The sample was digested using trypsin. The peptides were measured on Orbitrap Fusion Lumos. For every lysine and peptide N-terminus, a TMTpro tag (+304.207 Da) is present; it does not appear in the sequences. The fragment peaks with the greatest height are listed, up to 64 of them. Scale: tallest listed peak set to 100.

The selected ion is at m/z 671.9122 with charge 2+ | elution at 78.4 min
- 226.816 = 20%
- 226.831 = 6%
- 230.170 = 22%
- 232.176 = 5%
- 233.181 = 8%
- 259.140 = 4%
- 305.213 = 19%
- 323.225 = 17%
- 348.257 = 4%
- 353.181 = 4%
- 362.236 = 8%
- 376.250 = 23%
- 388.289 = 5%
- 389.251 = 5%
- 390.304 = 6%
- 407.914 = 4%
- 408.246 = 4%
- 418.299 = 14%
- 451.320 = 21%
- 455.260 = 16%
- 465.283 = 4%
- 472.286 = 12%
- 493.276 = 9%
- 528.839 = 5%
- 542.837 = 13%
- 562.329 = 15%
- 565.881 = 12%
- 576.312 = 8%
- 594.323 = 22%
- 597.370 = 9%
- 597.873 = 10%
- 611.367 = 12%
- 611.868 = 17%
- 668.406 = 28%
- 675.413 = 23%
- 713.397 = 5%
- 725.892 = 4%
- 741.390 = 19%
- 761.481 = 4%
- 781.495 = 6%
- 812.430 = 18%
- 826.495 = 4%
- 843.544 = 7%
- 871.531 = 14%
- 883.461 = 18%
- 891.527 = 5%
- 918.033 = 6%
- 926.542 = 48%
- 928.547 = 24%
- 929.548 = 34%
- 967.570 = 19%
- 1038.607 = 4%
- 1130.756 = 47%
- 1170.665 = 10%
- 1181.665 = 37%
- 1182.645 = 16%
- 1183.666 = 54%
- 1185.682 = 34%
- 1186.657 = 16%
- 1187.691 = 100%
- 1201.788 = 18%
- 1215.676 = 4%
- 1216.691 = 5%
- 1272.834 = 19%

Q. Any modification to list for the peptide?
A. None to report.

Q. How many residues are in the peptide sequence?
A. Its length is 9 residues.

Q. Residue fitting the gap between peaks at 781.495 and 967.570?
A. Subtraction gives 186.075, which matches the residue mass of tryptophan (W) (186.079).

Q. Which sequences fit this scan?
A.
#1 AWLPVPVTR (prob. 0.98)

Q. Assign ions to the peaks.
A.
y4: 472.286
y6: 668.406
y7: 781.495
y8: 967.570
b1: 376.250
b2: 562.329
b3: 675.413
b5: 871.531
y2-NH3: 259.140
y4-NH3: 455.260
a1: 348.257
a5: 843.544
cleaved tag: 305.213
Likely also present: GMTFAAPIKVTLR (3+, m/z 671.74): y3 389.251, b2 493.276, b3 594.323, b4 741.390, b5 812.430, b6 883.461, y7 1130.756, y8 1201.788, y9 1272.834